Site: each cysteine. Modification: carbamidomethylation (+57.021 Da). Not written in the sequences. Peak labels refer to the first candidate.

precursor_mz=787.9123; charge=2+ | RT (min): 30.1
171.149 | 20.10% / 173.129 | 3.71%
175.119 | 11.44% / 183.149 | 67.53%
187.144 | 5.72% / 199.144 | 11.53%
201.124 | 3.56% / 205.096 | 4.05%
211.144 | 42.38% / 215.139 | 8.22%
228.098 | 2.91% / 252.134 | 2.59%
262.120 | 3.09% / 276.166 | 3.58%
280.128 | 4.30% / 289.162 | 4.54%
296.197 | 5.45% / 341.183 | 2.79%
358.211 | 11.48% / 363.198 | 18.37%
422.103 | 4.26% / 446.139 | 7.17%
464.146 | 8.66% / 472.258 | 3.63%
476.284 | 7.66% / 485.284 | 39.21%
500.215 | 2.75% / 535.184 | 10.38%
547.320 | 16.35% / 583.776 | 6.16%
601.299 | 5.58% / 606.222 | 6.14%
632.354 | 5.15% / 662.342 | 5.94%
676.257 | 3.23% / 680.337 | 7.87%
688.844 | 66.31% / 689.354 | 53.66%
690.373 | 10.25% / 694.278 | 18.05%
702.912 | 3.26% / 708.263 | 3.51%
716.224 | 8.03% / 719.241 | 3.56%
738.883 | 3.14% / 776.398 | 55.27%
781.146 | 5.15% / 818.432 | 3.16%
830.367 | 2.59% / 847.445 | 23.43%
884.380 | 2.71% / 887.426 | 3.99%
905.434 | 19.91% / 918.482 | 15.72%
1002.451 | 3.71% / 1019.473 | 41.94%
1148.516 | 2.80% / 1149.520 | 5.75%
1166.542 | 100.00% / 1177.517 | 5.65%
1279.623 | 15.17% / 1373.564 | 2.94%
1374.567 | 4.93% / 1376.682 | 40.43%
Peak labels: {"y(1) +R": 175.119, "y(2) +T": 276.166, "y(3) +S": 363.198, "y(4) +I": 476.284, "y(5) +A": 547.320, "y(6) +D": 662.342, "y(7) +N": 776.398, "y(8) +E": 905.434, "y(9) +N": 1019.473, "y(10) +F": 1166.542, "y(10) 2+": 583.776, "y(11) +I": 1279.623, "y(12) +P": 1376.682, "y(12) 2+": 688.844, "b(2) +VV": 199.144, "b(3) +P": 296.197, "y(8)-H2O": 887.426, "y(9)-NH3": 1002.451, "y(10)-NH3": 1149.520, "y(12)-NH3 2+": 680.337, "a(2)": 171.149, "int IS-CO": 173.129, "int PI-CO": 183.149, "int IS": 201.124, "int PI": 211.144, "int FN": 262.120, "int PIF": 358.211, "int PIFN": 472.258, "int PIFNE": 601.299}
Likeliest peptide: VVPIFNENDAISTR
Match confidence: 99%
Alternatives: none
Formula: C69H111N19O23 | Monoisotopic mass: 1573.8100 Da | Mass error: +0.0 ppm | Share of listed intensity explained: 67% | Bond coverage: 12 of 13 | Precursor neutral mass: 1573.810 Da

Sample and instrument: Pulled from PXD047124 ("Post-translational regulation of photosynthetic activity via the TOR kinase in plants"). Source species: Nicotiana benthamiana. The sample: material: leaf. Cleaved with trypsin. Fragmentation by HCD; spectra measured on Q Exactive.